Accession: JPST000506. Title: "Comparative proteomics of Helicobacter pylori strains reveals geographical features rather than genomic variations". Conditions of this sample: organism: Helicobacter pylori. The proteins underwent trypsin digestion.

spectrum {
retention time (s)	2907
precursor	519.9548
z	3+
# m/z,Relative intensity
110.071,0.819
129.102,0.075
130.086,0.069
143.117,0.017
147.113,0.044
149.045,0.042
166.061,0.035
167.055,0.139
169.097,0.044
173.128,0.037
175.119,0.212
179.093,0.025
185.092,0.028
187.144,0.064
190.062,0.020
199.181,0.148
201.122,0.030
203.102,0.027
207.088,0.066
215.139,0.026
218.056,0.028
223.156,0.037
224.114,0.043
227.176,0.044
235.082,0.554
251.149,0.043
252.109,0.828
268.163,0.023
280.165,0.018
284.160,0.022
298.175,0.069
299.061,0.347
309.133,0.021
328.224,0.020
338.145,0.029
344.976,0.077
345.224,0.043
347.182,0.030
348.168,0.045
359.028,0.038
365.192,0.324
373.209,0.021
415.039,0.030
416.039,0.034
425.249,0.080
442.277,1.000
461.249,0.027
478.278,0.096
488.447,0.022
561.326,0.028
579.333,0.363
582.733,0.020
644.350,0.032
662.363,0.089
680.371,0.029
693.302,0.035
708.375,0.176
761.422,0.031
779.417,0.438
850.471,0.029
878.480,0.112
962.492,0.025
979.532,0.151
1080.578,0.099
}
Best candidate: NHIITTVAEHPAVR
Certainty: near certain
Competing matches: -
Mods: none
Elemental formula: C68H112N22O20
Precursor error: +0.2 ppm
Bond coverage: 10 of 13
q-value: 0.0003
Protein: Cysteine desulfurase IscS (iscS, Q9ZML2)
Residues: 95-108
Protein's organism: Helicobacter pylori
Neutral mass: 1556.843 Da
Marked peaks:
Imm-H	110.07
internal-PA	169.10
internal-TV-CO	173.13
y1	175.12
internal-TT-H2O	185.09
internal-IT-CO	187.14
internal-II-CO	199.18
internal-TV	201.12
internal-TT	203.10
internal-IT	215.14
internal-HI-CO	223.16
a2	224.11
internal-II	227.18
b2-NH3	235.08
internal-HI	251.15
b2	252.11
internal-PAV	268.16
internal-IIT	328.22
internal-AEH	338.15
y3	345.22
b3-H2O	347.18
b3-NH3	348.17
b3	365.19
internal-TTVA	373.21
y4-NH3	425.25
y4	442.28
b4-NH3	461.25
b4	478.28
b6-H2O	662.36
b6	680.37
y6	708.38
b7-H2O	761.42
y7	779.42
b8	850.47
y8	878.48
b9-NH3	962.49
b9	979.53
y10	1080.58